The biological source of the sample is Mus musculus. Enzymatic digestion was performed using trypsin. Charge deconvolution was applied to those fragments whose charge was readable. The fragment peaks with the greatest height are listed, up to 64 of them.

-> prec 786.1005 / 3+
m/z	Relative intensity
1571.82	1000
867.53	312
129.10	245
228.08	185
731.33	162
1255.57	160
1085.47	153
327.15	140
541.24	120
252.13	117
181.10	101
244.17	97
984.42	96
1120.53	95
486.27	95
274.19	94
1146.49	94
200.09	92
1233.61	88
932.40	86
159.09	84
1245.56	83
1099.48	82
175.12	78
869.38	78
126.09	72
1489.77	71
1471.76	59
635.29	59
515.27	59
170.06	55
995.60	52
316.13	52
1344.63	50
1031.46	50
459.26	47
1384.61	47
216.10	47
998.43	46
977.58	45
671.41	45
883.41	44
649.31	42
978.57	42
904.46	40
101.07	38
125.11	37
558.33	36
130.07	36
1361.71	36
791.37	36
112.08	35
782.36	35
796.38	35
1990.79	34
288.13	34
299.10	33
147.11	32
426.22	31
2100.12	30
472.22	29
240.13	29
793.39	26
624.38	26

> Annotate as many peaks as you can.
y1+ +K 147.11
y2+ +P 244.17
y4+ +SQ 459.26
y5+ +V 558.33
y6+ +L 671.41
y8+ +PV 867.53
y9+ +Q 995.60
y18+ 2100.12
b6+ 791.37
b7+ +I 904.46
b9+ +TD 1120.53
b10+ +L 1233.61
b11+ +K 1361.71
b12+ +Q 1489.77
y1-H2O+ 129.10
y9-H2O+ 977.58
y9-NH3+ 978.57
b2-NH3+ 240.13
b12-H2O+ 1471.76
internal PVLVSQ 624.38
Imm-Q 101.07

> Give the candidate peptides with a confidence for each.
#1 KQYNQEITDLKQPVLVSQPK [99%]

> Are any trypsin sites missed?
2 skipped, after K1 and K11.

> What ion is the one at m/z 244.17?
m/z: 244.17 | Ion: y2+ | Description: the last 2 residues (PK), charge 1+